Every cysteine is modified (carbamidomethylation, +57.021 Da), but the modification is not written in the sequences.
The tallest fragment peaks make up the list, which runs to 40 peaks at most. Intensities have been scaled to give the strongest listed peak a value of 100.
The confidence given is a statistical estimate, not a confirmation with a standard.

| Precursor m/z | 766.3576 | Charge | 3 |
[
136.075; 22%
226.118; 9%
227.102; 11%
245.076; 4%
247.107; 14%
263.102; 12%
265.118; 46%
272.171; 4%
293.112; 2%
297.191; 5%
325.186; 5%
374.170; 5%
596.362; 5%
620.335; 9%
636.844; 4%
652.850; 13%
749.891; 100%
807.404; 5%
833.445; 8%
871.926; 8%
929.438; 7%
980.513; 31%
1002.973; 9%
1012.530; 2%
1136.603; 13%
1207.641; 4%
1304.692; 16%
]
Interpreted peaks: imm(Y) 136.08, int(PE) 227.10, int(DE) 245.08, int(FD) 263.10, a2 265.12, y2 272.17, b2 293.11, int(PEF) 374.17, y5 596.36, y10²⁺ 636.84, y12²⁺ 749.89, y13²⁺ 807.40, y14²⁺ 871.93, y15²⁺ 929.44, y16²⁺ 1002.97, y8 1012.53
Peptide: Q(+0.98)YFDEDPEFLWTQ(+0.98)APRPR [fairly high]; else QYFDEDPEFLWTQ(+0.98)APRPR selected as M+1 [very low]
Molecular formula: C106H145N25O33 | Error: +3.2 ppm | Bond coverage: 9 of 17 | Precursor neutral mass: 2296.051 Da

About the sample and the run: Digestion: trypsin. Instrument | Q Exactive HF.